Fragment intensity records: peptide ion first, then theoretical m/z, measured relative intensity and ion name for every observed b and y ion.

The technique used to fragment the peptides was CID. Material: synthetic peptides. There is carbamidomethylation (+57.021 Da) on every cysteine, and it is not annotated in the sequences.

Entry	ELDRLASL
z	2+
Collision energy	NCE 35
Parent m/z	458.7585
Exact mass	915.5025
n, Ion m/z, RA, Annotation
1, 132.102, 86, y1
2, 219.134, 999, y2
3, 243.134, 43, b2
4, 290.171, 100, y3
5, 358.161, 14, b3
6, 393.211, 828, b7^2+
7, 403.255, 71, y4
8, 514.262, 14, b4
9, 559.356, 29, y5
10, 627.346, 43, b5
11, 674.383, 128, y6
12, 698.383, 285, b6
13, 785.415, 500, b7
14, 787.467, 14, y7

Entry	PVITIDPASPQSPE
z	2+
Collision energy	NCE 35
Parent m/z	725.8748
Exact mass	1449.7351
n, Ion m/z, RA, Annotation
1, 245.113, 220, y2
2, 310.213, 70, b3
3, 332.145, 80, y3
4, 411.260, 40, b4
5, 524.344, 180, b5
6, 557.257, 849, y5
7, 639.371, 569, b6
8, 644.289, 470, y6
9, 715.326, 40, y7
10, 736.424, 10, b7
11, 807.461, 400, b8
12, 812.378, 569, y8
13, 894.493, 999, b9
14, 927.405, 410, y9
15, 991.546, 10, b10
16, 1040.490, 20, y10
17, 1119.604, 110, b11
18, 1141.537, 100, y11
19, 1206.636, 559, b12
20, 1303.689, 10, b13

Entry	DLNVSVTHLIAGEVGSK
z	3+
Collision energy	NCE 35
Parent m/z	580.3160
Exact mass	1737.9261
n, Ion m/z, RA, Annotation
1, 229.118, 70, b2
2, 291.166, 20, y3
3, 324.172, 30, y7^2+
4, 343.161, 90, b3
5, 390.235, 60, y4
6, 433.722, 10, b8^2+
7, 442.230, 140, b4
8, 490.264, 90, b9^2+
9, 505.785, 30, y10^2+
10, 519.277, 20, y5
11, 529.262, 20, b5
12, 546.806, 220, b10^2+
13, 556.309, 130, y11^2+
14, 605.843, 70, y12^2+
15, 610.835, 30, b12^2+
16, 647.336, 460, y7
17, 649.359, 939, y13^2+
18, 675.357, 20, b13^2+
19, 698.893, 320, y14^2+
20, 724.891, 20, b14^2+
21, 753.402, 20, b15^2+
22, 755.915, 999, y15^2+
23, 760.420, 30, y8
24, 866.437, 20, b8
25, 979.521, 130, b9
26, 1092.605, 20, b10

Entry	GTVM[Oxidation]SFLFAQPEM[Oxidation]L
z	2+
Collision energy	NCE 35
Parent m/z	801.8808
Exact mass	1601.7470
n, Ion m/z, RA, Annotation
1, 279.137, 50, y2
2, 405.180, 30, b4
3, 408.180, 20, y3
4, 492.212, 20, b5
5, 505.233, 889, y4
6, 633.291, 400, y5
7, 639.281, 120, b6
8, 704.328, 380, y6
9, 752.365, 460, b7
10, 851.397, 749, y7
11, 899.433, 330, b8
12, 964.481, 250, y8
13, 970.470, 440, b9
14, 1098.529, 999, b10
15, 1111.549, 20, y9
16, 1198.581, 60, y10
17, 1324.624, 20, b12
18, 1345.617, 30, y11

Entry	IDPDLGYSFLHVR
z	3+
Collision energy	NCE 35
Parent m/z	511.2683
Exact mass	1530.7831
n, Ion m/z, RA, Annotation
1, 229.118, 100, b2
2, 489.761, 10, y8^2+
3, 546.303, 20, y9^2+
4, 652.343, 999, y11^2+
5, 709.857, 70, y12^2+

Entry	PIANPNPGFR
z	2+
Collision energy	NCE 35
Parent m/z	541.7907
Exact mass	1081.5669
n, Ion m/z, RA, Annotation
1, 175.119, 30, y1
2, 211.144, 180, b2
3, 282.181, 140, b3
4, 322.187, 10, y2
5, 344.182, 50, y6^2+
6, 379.209, 90, y3
7, 396.224, 290, b4
8, 401.204, 20, y7^2+
9, 436.722, 20, y8^2+
10, 476.262, 180, y4
11, 493.277, 40, b5
12, 590.305, 80, y5
13, 607.320, 50, b6
14, 687.357, 999, y6
15, 801.400, 310, y7
16, 872.437, 839, y8
17, 908.462, 10, b9
18, 985.521, 40, y9